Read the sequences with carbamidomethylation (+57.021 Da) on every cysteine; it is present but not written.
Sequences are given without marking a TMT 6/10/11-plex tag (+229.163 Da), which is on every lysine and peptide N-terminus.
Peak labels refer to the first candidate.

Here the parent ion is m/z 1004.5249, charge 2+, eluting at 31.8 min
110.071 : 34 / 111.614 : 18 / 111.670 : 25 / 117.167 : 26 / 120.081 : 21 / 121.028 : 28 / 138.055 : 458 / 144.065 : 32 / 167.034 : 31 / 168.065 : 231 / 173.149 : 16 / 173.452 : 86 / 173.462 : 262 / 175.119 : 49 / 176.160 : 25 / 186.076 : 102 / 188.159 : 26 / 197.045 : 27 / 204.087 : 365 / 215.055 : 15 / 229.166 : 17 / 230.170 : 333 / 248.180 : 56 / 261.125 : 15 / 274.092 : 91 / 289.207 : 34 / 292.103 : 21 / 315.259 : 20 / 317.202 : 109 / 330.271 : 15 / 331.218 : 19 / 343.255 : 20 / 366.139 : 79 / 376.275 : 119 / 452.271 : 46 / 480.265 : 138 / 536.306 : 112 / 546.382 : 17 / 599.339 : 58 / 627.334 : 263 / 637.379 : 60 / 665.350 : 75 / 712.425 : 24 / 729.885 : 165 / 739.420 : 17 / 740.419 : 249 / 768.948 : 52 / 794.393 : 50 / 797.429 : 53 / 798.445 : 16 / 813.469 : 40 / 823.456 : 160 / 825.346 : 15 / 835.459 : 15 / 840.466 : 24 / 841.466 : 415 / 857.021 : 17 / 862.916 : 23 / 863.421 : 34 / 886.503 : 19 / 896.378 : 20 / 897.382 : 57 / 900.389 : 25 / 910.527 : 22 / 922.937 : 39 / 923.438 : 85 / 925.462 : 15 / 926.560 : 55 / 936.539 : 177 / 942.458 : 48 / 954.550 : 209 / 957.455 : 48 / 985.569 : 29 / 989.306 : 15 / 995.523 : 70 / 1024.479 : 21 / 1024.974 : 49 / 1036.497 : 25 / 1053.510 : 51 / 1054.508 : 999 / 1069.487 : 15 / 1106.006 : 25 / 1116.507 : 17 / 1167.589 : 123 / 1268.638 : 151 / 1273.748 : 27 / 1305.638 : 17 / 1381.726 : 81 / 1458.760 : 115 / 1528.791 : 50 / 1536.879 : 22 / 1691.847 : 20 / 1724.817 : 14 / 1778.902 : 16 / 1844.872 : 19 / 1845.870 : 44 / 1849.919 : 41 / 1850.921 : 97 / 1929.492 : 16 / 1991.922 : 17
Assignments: 120.081 [immonium F]; 230.170 [whole tag]; 261.125 [internal-PY]; 289.207 [a(1)]; 317.202 [b(1)]; 376.275 [y(1)]; 452.271 [a(2)]; 480.265 [b(2)]; 536.306 [y(2)]; 599.339 [a(3)]; 627.334 [b(3)]; 665.350 [y(3)]; 712.425 [a(4)]; 740.419 [b(4)]; 794.393 [y(4)]; 813.469 [a(5)]; 823.456 [b(5)-H2O]; 841.466 [b(5)]; 926.560 [a(6)]; 936.539 [b(6)-H2O]; 954.550 [b(6)]; 957.455 [y(5)]; 995.523 [precursor-H2O²⁺]; 1036.497 [y(6)-H2O]; 1054.508 [y(6)]; 1167.589 [y(7)]; 1268.638 [y(8)]; 1381.726 [y(9)]; 1528.791 [y(10)]; 1691.847 [y(11)]
Rank 1: SYFLTIPYEECK
How sure: 90%
Alternative assignments: none close
Chemical formula: C88[13C]8H144N16[15N]2O26S
Calculated monoisotopic mass: 2007.0429 Da
Precursor mass error: -3.8 ppm
Explained intensity: 54%
Cleavages seen: 11 of 11
From protein: Nicotinamide riboside kinase 1 (NMRK1, Q9NWW6)
Species: Homo sapiens
Residues the ladder does not order: none

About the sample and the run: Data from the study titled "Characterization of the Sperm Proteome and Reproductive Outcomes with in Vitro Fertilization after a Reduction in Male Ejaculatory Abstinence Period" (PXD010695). The sample was sourced from Homo sapiens. Enzymatic digestion was performed using trypsin. Instrument: Orbitrap Fusion (fragmentation by HCD).